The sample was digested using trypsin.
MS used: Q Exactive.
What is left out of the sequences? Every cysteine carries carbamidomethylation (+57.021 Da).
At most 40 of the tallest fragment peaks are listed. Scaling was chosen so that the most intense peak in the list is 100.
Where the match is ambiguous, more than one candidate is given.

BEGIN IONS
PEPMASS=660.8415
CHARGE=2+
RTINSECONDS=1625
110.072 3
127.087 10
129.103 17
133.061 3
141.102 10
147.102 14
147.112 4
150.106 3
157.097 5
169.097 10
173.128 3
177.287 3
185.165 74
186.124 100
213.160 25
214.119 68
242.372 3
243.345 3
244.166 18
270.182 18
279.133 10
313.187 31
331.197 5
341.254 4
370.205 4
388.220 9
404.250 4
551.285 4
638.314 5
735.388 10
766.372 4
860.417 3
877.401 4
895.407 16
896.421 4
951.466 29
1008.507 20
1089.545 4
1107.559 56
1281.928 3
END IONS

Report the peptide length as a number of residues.
12 amino acid residues.

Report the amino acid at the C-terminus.
K, that is, lysine.

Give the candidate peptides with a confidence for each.
- NVVIEQSYGSPK (0.99)

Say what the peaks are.
147.112: y1 | 244.166: y2 | 331.197: y3 | 388.220: y4 | 551.285: y5 | 638.314: y6 | 766.372: y7 | 895.407: y8 | 1008.507: y9 | 1107.559: y10 | 214.119: b2 | 313.187: b3 | 129.103: y1-H2O | 370.205: y4-H2O | 877.401: y8-H2O | 1089.545: y10-H2O | 186.124: a2 | 185.165: internal VI-CO | 213.160: internal VI